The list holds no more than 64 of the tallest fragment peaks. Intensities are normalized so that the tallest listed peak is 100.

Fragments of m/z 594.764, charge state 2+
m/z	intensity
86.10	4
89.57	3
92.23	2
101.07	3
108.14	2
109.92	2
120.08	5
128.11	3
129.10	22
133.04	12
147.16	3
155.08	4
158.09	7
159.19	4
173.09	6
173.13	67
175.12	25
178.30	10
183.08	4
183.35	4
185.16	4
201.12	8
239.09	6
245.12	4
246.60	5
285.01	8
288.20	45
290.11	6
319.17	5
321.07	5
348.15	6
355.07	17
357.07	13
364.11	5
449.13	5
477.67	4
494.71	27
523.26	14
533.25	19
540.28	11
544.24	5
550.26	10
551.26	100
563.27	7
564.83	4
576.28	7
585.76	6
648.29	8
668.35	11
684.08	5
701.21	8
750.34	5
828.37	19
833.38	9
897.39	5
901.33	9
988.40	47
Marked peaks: 86.10 immonium L/I; 101.07 immonium Q; 133.04 immonium C(cam); 158.09 y1-NH3; 173.13 a2; 175.12 y1; 201.12 b2; 288.20 y2; 321.07 internal C(cam)C(cam); 449.13 internal C(cam)C(cam)Q; 494.71 y7++; 523.26 y4-NH3; 540.28 y4; 544.24 y8++; 585.76 precursor-H2O++; 668.35 y5; 828.37 y6; 901.33 b7; 988.40 y7
Top candidate: TVC(cam)C(cam)QHDLR
Est. probability: 0.99
Theoretical neutral mass: 1187.5176 Da
Share of listed intensity explained: 49%
Bonds covered: 7 of 8
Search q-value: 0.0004
Neutral mass: 1187.513 Da
Residues whose order the peaks leave open: H6-D7

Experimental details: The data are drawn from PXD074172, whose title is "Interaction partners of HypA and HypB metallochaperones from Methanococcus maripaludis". Sample species: Methanococcus maripaludis. Digest: trypsin. Instrument used: Orbitrap Fusion Lumos.